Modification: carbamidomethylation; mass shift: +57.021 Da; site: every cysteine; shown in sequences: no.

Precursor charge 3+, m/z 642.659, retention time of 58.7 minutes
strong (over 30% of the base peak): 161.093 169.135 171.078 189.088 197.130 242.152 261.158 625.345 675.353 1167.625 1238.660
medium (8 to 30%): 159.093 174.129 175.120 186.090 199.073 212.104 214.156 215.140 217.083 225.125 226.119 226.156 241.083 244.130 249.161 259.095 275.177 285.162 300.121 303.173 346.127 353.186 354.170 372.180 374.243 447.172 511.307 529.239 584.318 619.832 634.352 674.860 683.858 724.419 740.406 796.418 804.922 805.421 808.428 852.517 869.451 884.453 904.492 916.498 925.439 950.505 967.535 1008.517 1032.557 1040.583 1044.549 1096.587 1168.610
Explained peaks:
m/z 161.093: a2
m/z 171.078: b2-H2O
m/z 189.088: b2
m/z 199.073: int SE-H2O
m/z 214.156: int LQ-CO
m/z 217.083: int SE
m/z 241.083: int EE-H2O
m/z 242.152: int LQ
m/z 244.130: y2-NH3
m/z 259.095: int EE
m/z 261.158: y2
m/z 300.121: b3-H2O
m/z 346.127: int SEE
m/z 354.170: int EEL-H2O
m/z 372.180: int EEL
m/z 374.243: y3
m/z 447.172: b4
m/z 511.307: y4
m/z 584.318: y10^2
m/z 619.832: y11^2
m/z 625.345: y5
m/z 674.860: y12-H2O^2
m/z 675.353: y12-NH3^2
m/z 683.858: y12^2
m/z 724.419: y6
m/z 740.406: y13^2
m/z 796.418: y14-NH3^2
m/z 804.922: y14^2
m/z 805.421: y14^2 13C
m/z 852.517: y7
m/z 869.451: y15^2
m/z 950.505: y8-NH3
m/z 967.535: y8
m/z 1096.587: y9
m/z 1167.625: y10
m/z 1238.660: y11
Best hit: TSEELQAAEDKVNHLNK (0.99)
Modified residues: none
Formula: C80H132N24O31
Intensity explained: 64%
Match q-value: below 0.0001

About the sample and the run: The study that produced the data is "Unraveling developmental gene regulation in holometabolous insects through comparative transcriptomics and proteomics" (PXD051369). The sample is from Bombyx mori. Sample conditions: material: whole animal; time: egg, freshly laid (white); stage: egg. The proteins underwent trypsin digestion. Fragmentation: HCD; instrument: Orbitrap Exploris 480.